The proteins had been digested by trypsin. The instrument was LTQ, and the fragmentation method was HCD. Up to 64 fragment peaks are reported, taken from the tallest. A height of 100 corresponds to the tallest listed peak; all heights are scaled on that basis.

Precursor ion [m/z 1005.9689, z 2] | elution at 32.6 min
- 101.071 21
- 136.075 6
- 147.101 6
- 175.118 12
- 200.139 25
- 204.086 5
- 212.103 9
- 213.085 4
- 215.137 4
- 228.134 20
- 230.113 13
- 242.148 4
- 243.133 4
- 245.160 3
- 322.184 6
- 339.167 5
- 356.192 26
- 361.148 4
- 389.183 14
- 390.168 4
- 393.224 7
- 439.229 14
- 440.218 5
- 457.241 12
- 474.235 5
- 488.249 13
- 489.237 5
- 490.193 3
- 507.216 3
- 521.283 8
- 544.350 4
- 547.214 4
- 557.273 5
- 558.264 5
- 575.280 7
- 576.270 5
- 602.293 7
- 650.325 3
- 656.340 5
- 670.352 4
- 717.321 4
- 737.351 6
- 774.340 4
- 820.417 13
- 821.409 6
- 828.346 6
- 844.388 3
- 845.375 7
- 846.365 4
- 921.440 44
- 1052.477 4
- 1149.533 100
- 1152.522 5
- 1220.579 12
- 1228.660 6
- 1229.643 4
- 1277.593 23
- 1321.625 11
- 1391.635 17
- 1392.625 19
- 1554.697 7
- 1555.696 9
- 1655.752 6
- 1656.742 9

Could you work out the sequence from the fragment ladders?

The precursor sits at m/z 1005.9689 with charge 2+, so the neutral mass is 2009.923 Da.

The y series is read from the C-terminus and starts from water plus a proton (19.018):
y1 175.118: +156.100 = R
y2 322.184: +147.066 = F
y3 393.224: +71.040 = A
y4 521.283: +128.059 = Q
y5 650.325: +129.042 = E
y6 737.351: +87.026 = S
y8 921.440: +184.089 = a gap (could be P + S, in either order)
y9 1052.477: +131.037 = M
y10 1149.533: +97.056 = P
y11 1220.579: +71.046 = A
y12 1277.593: +57.014 = G
y13 1391.635: +114.042 = N
y14 1554.697: +163.062 = Y
y15 1655.752: +101.055 = T
Going from the last y ion to the whole peptide (MH+): 355.18 = an unread stretch

Starting from a proton (1.007), the b series reads from the N-terminus:
b2 228.134: +227.127 = a gap (could be A + R, or L/I + N, or Q + V, in either order)
b3 356.192: +128.058 = Q
b4 457.241: +101.049 = T

Putting the steps together: {227.127}QTYNGAPM{184.089}SEQAFR. This is not a full sequence.

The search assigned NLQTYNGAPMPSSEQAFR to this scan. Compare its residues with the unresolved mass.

The gap of 227.127 is NL, calculated 227.127.
The gap of 184.089 is PS, calculated 184.085.
The peptide's calculated mass is 2009.927 Da.

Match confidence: 0.99
Peak annotations: y10 at 1149.53, y8 at 921.44, b3 at 356.19, a2 at 200.14, y12 at 1277.59, imm(Q) at 101.07, b2 at 228.13, y13 at 1391.64, b4-H2O at 439.23, QT internal at 230.11, y1 at 175.12, b4 at 457.24, y11 at 1220.58, y15 13C at 1656.74, QT-H2O internal at 212.10, y14 13C at 1555.70, y4 at 521.28, b8-NH3 at 845.38, b5-H2O at 602.29, y14 at 1554.70, y3 at 393.22, y15 at 1655.75, y6 at 737.35, y2 at 322.18, imm(Y) at 136.08, b4-NH3 at 440.22, b3-NH3 at 339.17, LQ internal at 242.15, y9 at 1052.48, b6-NH3 at 717.32, b7-NH3 at 774.34, b8-H2O at 844.39, y5 at 650.33, QTYN internal at 507.22